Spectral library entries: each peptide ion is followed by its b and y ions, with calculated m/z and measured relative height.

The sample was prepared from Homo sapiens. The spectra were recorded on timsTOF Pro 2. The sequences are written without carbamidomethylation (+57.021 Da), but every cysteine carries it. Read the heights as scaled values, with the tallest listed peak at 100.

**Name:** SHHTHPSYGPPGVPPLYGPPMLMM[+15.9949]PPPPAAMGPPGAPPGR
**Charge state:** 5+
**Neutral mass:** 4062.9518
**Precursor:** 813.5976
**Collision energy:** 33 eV
peak_mz | rel_int | label
329.193 | 49 | y3
362.157 | 57 | b3
374.709 | 94 | y8^2
403.219 | 87 | y9^2
426.246 | 79 | y4
554.305 | 44 | y6
628.284 | 64 | b12^2
651.357 | 95 | y7
677.818 | 75 | b13^2
726.344 | 90 | b14^2
733.882 | 66 | y16^2
748.410 | 24 | y8
784.349 | 50 | b7
805.432 | 70 | y9
807.400 | 92 | y17^2
831.413 | 80 | b16^2
912.944 | 79 | b17^2
941.455 | 100 | b18^2
1004.433 | 19 | b9
1007.509 | 65 | y11
1043.509 | 31 | y21^2
1092.035 | 44 | y22^2
1226.090 | 54 | b23^2
1299.608 | 39 | b24^2
1355.672 | 32 | y27^2
END

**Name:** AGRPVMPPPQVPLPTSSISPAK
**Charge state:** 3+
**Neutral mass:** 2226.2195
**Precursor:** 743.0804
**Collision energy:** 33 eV
peak_mz | rel_int | label
355.194 | 71 | b7^2
452.247 | 77 | b9^2
516.276 | 88 | b10^2
549.314 | 18 | y11^2
565.811 | 100 | b11^2
612.329 | 77 | b6
614.337 | 44 | b12^2
689.383 | 61 | y7
887.483 | 69 | y9
1031.546 | 47 | b10
1097.620 | 43 | y11
END

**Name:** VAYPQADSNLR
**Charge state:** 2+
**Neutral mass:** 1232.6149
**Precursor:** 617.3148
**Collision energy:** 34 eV
peak_mz | rel_int | label
334.176 | 23 | b3
489.278 | 32 | y4
604.305 | 28 | y5
630.325 | 23 | b6
675.342 | 38 | y6
803.401 | 34 | y7
900.453 | 100 | y8
946.427 | 19 | b9
1063.517 | 31 | y9
1134.554 | 20 | y10
END

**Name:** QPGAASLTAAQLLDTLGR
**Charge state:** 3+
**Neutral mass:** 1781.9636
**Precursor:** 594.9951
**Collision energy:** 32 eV
peak_mz | rel_int | label
425.214 | 64 | b5
561.299 | 78 | y5
625.330 | 79 | b7
674.383 | 100 | y6
726.378 | 61 | b8
787.467 | 80 | y7
986.563 | 57 | y9
996.511 | 100 | b11
END

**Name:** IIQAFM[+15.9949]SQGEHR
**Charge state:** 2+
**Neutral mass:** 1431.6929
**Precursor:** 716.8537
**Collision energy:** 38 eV
peak_mz | rel_int | label
227.175 | 85 | b2
312.178 | 82 | y2
355.234 | 46 | b3
426.271 | 84 | b4
498.242 | 88 | y4
573.340 | 94 | b5
626.300 | 41 | y5
713.333 | 57 | y6
860.368 | 41 | y7
1007.436 | 48 | y8
1078.474 | 73 | y9
1121.530 | 94 | b10
1206.532 | 100 | y10
END

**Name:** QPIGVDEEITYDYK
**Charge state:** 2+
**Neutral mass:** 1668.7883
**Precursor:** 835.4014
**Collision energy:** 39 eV
peak_mz | rel_int | label
310.176 | 16 | y2
339.203 | 56 | b3
396.224 | 59 | b4
425.203 | 100 | y3
495.293 | 58 | b5
588.266 | 60 | y4
689.314 | 38 | y5
802.398 | 27 | y6
931.441 | 10 | y7
1060.483 | 31 | y8
1175.510 | 41 | y9
1331.600 | 47 | y11
END

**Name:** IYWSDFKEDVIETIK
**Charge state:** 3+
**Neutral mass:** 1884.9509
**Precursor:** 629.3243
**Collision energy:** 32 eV
peak_mz | rel_int | label
277.155 | 57 | b2
361.245 | 5 | y3
490.287 | 26 | y4
550.266 | 5 | b4
603.371 | 31 | y5
611.340 | 63 | y10^2
712.369 | 94 | y12^2
805.409 | 73 | y13^2
817.467 | 14 | y7
886.941 | 100 | y14^2
946.509 | 48 | y8
1074.604 | 24 | y9
END